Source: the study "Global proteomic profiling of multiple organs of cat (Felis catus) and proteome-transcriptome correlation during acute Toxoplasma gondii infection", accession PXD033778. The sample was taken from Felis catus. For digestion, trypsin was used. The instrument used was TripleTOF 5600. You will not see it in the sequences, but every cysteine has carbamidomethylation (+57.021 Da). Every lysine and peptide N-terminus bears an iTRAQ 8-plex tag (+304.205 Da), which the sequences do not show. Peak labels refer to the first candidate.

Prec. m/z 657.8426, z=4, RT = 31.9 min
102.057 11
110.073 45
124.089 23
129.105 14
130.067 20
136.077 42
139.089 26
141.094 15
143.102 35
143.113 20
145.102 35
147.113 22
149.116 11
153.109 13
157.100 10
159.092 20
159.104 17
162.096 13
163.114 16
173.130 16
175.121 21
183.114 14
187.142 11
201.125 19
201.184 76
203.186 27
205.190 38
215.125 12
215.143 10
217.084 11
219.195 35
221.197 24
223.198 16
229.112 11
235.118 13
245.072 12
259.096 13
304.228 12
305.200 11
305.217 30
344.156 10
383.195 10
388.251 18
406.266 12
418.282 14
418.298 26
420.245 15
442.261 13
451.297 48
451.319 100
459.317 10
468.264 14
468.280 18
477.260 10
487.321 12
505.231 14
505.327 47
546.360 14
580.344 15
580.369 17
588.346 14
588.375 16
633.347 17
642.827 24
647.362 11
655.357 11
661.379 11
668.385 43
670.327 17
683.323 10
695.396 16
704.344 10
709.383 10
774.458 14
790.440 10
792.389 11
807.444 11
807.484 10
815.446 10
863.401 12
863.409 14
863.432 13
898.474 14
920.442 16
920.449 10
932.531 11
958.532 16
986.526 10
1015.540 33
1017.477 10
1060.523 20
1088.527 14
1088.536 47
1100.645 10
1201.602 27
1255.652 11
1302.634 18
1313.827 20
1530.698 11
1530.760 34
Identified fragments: y(1) 451.319, b(2) 477.260, y(2) 580.369, b(10)-H2O²⁺ 642.827, y(9)-NH3²⁺ 655.357, b(5) 863.409, b(6) 920.442, b(7) 1017.477, a(8) 1060.523, b(8) 1088.527, b(9) 1201.602, b(10) 1302.634, b(12) 1530.760
Putative IDs:
  GDRDDGPAITIDLSGFNEK: 99%
PTMs: only the fixed ones; Molecular formula: C99[13C]14H182N30[15N]2O39; Theoretical neutral mass: 2627.3652 Da; Error: -9.1 ppm; Backbone bonds with an ion: 10 of 18; Measured neutral mass: 2627.341 Da; Order taken from the database: G1-D2, R3-D5, I11-D12, L13-N17